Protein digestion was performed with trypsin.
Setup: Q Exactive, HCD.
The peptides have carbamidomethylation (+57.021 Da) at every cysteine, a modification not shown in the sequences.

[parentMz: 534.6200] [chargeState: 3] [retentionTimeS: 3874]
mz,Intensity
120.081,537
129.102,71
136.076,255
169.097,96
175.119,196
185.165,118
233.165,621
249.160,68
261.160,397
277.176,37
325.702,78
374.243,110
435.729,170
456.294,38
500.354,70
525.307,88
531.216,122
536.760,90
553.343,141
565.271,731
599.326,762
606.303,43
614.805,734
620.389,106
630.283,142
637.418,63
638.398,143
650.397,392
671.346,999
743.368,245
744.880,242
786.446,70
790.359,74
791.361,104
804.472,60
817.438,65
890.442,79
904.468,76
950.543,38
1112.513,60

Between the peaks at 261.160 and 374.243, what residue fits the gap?
The residue mass of leucine or isoleucine (L/I) is 113.084, which matches the gap of 113.083.

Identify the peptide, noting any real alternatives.
LFLVGSDRDPQQAR
Match confidence: very high, 99%
Other contenders: none in contention

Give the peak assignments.
120.081: Imm-F | 175.119: y1 | 233.165: a2 | 261.160: b2 | 374.243: b3 | 435.729: y7(2+) | 536.760: y9(2+) | 565.271: y10(2+) | 599.326: y5 | 606.303: b11-NH3(2+) | 614.805: y11(2+) | 671.346: y12(2+) | 744.880: y13(2+) | 1112.513: y10-NH3

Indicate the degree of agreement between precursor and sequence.
Calculated m/z 534.6180 implies an error of +3.8 ppm.

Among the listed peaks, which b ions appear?
b2 and b3.

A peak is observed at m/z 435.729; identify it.
The peak at m/z 435.729 is y7(2+): the last 7 residues (RDPQQAR), charge 2+.